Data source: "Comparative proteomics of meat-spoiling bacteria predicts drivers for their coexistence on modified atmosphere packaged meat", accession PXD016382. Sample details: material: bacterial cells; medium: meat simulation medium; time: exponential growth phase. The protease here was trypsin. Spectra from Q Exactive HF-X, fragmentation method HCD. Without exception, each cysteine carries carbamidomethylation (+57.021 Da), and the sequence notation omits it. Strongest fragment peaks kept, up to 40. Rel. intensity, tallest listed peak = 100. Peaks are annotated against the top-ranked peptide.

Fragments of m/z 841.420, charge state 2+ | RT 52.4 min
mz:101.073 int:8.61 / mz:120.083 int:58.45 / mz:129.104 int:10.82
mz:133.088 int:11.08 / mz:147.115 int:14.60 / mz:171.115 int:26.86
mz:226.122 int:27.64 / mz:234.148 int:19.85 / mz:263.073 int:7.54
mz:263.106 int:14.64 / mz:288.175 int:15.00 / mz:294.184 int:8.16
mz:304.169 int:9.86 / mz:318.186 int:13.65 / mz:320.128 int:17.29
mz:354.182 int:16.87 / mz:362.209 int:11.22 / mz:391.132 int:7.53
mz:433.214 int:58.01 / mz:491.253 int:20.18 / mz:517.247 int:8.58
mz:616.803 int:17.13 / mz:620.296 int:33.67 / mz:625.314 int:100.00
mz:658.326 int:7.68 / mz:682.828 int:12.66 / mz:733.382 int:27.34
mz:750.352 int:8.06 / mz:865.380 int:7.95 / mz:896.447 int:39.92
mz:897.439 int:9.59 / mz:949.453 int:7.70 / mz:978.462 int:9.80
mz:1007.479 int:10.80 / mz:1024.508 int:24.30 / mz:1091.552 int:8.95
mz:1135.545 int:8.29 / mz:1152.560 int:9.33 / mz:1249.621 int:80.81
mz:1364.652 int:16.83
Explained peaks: 101.073 is imm(Q) | 120.083 is imm(F) | 129.104 is y1-H2O+ | 147.115 is y1+ | 171.115 is b2+ | 226.122 is int PQ | 234.148 is y2+ | 263.106 is int FD | 318.186 is b3+ | 320.128 is int GFD | 354.182 is int PQQ | 362.209 is y3+ | 433.214 is b4+ | 491.253 is y4+ | 517.247 is int PQQY | 616.803 is y10-NH3++ | 620.296 is y5+ | 625.314 is y10++ | 658.326 is b6+ | 682.828 is y11++ | 733.382 is y6+ | 896.447 is y7+ | 949.453 is b8+ | 1007.479 is y8-NH3+ | 1024.508 is y8+ | 1135.545 is y9-NH3+ | 1152.560 is y9+ | 1249.621 is y10+ | 1364.652 is y11+
Possible identities: {"IGFDPQQYIEEQSK": 0.99}
Modifications: none; Formula: C75H112N18O26; Monoisotopic mass: 1680.7995 Da; Explained intensity: 87%; Backbone bonds with an ion: 12 of 13; Protein: DUF1846 domain-containing protein (RAK27_14905, A0AAW9JT05); Position in protein: 4-17; Taxon: Carnobacterium maltaromaticum; Observed mass: 1680.825 Da